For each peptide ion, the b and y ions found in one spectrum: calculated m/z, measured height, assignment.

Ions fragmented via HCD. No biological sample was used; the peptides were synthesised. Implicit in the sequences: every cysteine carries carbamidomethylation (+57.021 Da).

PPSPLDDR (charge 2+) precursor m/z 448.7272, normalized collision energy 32
-----
- (799.394,1000) <y7>
- (615.310,860) <y5>
- (290.146,810) <y2>
- (308.158,560) <y5^2+>
- (702.342,520) <y6>
- (400.201,400) <y7^2+>
- (175.119,350) <y1>
- (607.309,230) <b6>
- (282.145,140) <b3>
- (195.113,120) <b2>
- (518.257,110) <y4>
- (405.173,90) <y3>
- (351.674,80) <y6^2+>
- (722.336,40) <b7>
- (492.282,20) <b5>
-----

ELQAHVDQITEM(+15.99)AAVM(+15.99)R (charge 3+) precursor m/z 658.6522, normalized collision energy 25
-----
- (921.442,1000) <b8>
- (563.297,970) <y5>
- (710.332,960) <y6>
- (492.260,850) <y4>
- (940.423,750) <y8>
- (839.375,740) <y7>
- (1034.526,740) <b9>
- (470.715,500) <y8^2+>
- (421.223,470) <y3>
- (568.291,420) <b10^2+>
- (461.225,350) <b8^2+>
- (355.670,320) <y6^2+>
- (706.330,290) <b12^2+>
- (322.154,280) <y2>
- (420.191,210) <y7^2+>
- (517.767,210) <b9^2+>
- (741.848,200) <b13^2+>
- (632.812,160) <b11^2+>
- (1135.574,150) <b10>
- (866.411,140) <y15^2+>
- (793.384,130) <b7>
- (527.257,120) <y9^2+>
- (175.119,110) <y1>
- (243.134,110) <b2>
- (1264.617,100) <b11>
- (678.357,90) <b6>
- (777.367,90) <b14^2+>
- (371.193,70) <b3>
- (1053.507,60) <y9>
- (766.863,50) <y13^2+>
- (802.382,50) <y14^2+>
- (698.334,30) <y12^2+>
- (397.196,20) <b7^2+>
- (579.289,20) <b5>
- (591.286,20) <y10^2+>
- (826.901,20) <b15^2+>
-----

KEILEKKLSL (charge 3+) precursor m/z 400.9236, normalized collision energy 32
-----
- (132.102,1000) <y1>
- (219.134,500) <y2>
- (371.229,500) <b3>
- (460.313,433) <y4>
- (588.408,333) <y5>
- (415.771,283) <y7^2+>
- (258.145,250) <b2>
- (717.451,250) <y6>
- (484.313,217) <b4>
- (536.834,183) <y9^2+>
- (830.535,183) <y7>
- (472.313,100) <y8^2+>
- (741.451,100) <b6>
- (359.229,67) <y6^2+>
- (491.818,67) <b8^2+>
- (613.356,67) <b5>
- (294.708,50) <y5^2+>
- (435.276,50) <b7^2+>
- (535.334,50) <b9^2+>
- (332.218,33) <y3>
-----

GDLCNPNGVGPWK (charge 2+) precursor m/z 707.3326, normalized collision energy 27
-----
- (854.452,1000) <y8>
- (968.495,490) <y9>
- (487.266,430) <y4>
- (1128.526,170) <y10>
- (286.140,140) <b3>
- (564.766,130) <y10^2+>
- (147.113,110) <y1>
- (643.356,110) <y6>
- (446.170,90) <b4>
- (430.245,80) <y3>
- (757.399,70) <y7>
- (427.730,60) <y8^2+>
- (560.213,60) <b5>
- (621.308,60) <y11^2+>
- (927.399,60) <b9>
- (586.335,50) <y5>
-----

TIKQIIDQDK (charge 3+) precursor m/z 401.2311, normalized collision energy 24
-----
- (215.139,1000) <b2>
- (505.225,320) <y4>
- (494.277,150) <y8^2+>
- (584.377,150) <b5>
- (618.309,110) <y5>
- (147.113,90) <y1>
- (471.293,80) <b4>
- (262.140,30) <y2>
- (390.198,30) <y3>
- (550.819,30) <y9^2+>
- (309.658,20) <y5^2+>
- (731.393,20) <y6>
- (343.234,10) <b3>
- (859.452,10) <y7>
-----

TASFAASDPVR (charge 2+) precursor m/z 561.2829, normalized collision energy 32
-----
- (715.373,1000) <y7>
- (949.474,860) <y9>
- (371.240,830) <y3>
- (644.336,720) <y6>
- (173.092,580) <b2>
- (573.299,400) <y5>
- (862.442,390) <y8>
- (260.124,220) <b3>
- (175.119,120) <y1>
- (486.267,80) <y4>
- (478.230,40) <b5>
- (1020.511,40) <y10>
- (407.193,30) <b4>
- (431.725,20) <y8^2+>
- (475.241,10) <y9^2+>
- (549.267,10) <b6>
-----

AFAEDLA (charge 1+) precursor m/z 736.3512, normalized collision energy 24
-----
- (647.304,1000) <b6>
- (534.219,350) <b5>
- (419.193,210) <b4>
- (518.246,170) <y5>
- (447.209,110) <y4>
- (290.150,80) <b3>
- (219.113,60) <b2>
-----

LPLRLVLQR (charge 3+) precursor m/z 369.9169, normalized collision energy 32
-----
- (497.830,1000) <y8^2+>
- (449.303,430) <y7^2+>
- (175.119,140) <y1>
- (416.262,110) <y3>
- (628.414,90) <y5>
- (392.761,60) <y6^2+>
- (303.178,50) <y2>
- (515.330,50) <y4>
- (692.482,50) <b6>
- (480.329,40) <b4>
- (211.144,20) <b2>
- (240.668,20) <b4^2+>
-----

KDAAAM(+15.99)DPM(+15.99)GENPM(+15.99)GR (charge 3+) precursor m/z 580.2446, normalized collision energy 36
-----
- (719.314,1000) <y6>
- (776.336,550) <y7>
- (476.229,510) <y4>
- (590.271,340) <y5>
- (510.710,320) <b10^2+>
- (457.241,220) <b5>
- (238.618,150) <y4^2+>
- (315.166,130) <b3>
- (386.203,130) <b4>
- (232.140,120) <y2>
- (244.129,110) <b2>
- (604.276,110) <b6>
- (360.155,90) <b7^2+>
- (408.681,90) <b8^2+>
- (923.371,70) <y8>
- (302.642,60) <b6^2+>
- (175.119,50) <y1>
- (1020.424,50) <y9>
- (379.176,40) <y3>
- (482.199,40) <b9^2+>
- (816.356,40) <b8>
- (568.229,20) <y10^2+>
- (963.391,20) <b9>
- (295.639,10) <y5^2+>
- (462.189,10) <y8^2+>
-----

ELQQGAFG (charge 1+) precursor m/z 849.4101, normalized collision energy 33
-----
- (371.193,1000) <b3>
- (499.251,593) <b4>
- (556.273,519) <b5>
- (223.108,444) <y2>
- (627.310,370) <b6>
- (479.225,333) <y5>
- (243.134,241) <b2>
- (607.283,111) <y6>
- (294.145,93) <y3>
-----

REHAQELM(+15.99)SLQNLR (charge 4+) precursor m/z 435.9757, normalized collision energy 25
-----
- (530.305,1000) <y4>
- (506.237,520) <b8^2+>
- (432.720,400) <b7^2+>
- (549.753,380) <b9^2+>
- (376.178,240) <b6^2+>
- (402.246,240) <y3>
- (337.827,90) <b8^3+>
- (751.348,60) <b6>
- (175.119,50) <y1>
- (864.432,50) <b7>
- (288.203,40) <y2>
- (366.838,40) <b9^3+>
- (423.210,40) <b3>
- (622.306,40) <b5>
- (730.421,40) <y6>
- (311.656,30) <b5^2+>
- (494.247,30) <b4>
- (643.389,30) <y5>
- (265.656,20) <y4^2+>
- (288.816,10) <b7^3+>
- (322.198,10) <y5^2+>
-----

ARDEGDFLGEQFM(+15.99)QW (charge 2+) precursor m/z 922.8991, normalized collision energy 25
-----
- (904.416,1000) <b8>
- (1090.480,510) <b10>
- (1218.539,490) <b11>
- (333.156,440) <y2>
- (480.191,390) <y3>
- (644.263,360) <b6>
- (1365.607,360) <b12>
- (1512.642,320) <b13>
- (791.332,310) <b7>
- (961.437,210) <b9>
- (627.260,200) <y4>
- (683.307,200) <b12^2+>
- (756.825,200) <b13^2+>
- (820.854,190) <b14^2+>
- (941.382,180) <y7>
- (755.318,140) <y5>
- (609.773,130) <b11^2+>
- (472.215,100) <b4>
- (1054.466,90) <y8>
- (205.097,60) <y1>
- (529.237,50) <b5>
- (545.744,50) <b10^2+>
- (228.146,40) <b2>
- (343.172,40) <b3>
- (1201.535,40) <y9>
- (1640.701,40) <b14>
- (884.361,30) <y6>
-----

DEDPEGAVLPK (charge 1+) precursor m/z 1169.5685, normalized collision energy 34
-----
- (714.258,1000) <b7>
- (244.166,870) <y2>
- (813.326,520) <b8>
- (357.250,430) <y3>
- (810.472,200) <y8>
- (360.104,190) <b3>
- (147.113,130) <y1>
- (643.221,130) <b6>
- (456.318,110) <y4>
- (584.377,100) <y6>
- (457.157,80) <b4>
- (926.410,80) <b9>
- (586.199,60) <b5>
- (245.077,50) <b2>
- (527.355,50) <y5>
-----

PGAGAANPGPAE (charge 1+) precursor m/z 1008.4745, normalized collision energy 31
-----
- (470.225,1000) <y5>
- (539.257,530) <b7>
- (425.214,320) <b6>
- (316.150,210) <y3>
- (584.267,150) <y6>
- (354.177,130) <b5>
- (373.172,110) <y4>
- (693.331,100) <b9>
- (636.310,90) <b8>
- (226.119,70) <b3>
- (861.421,60) <b11>
- (283.140,50) <b4>
- (155.081,40) <b2>
-----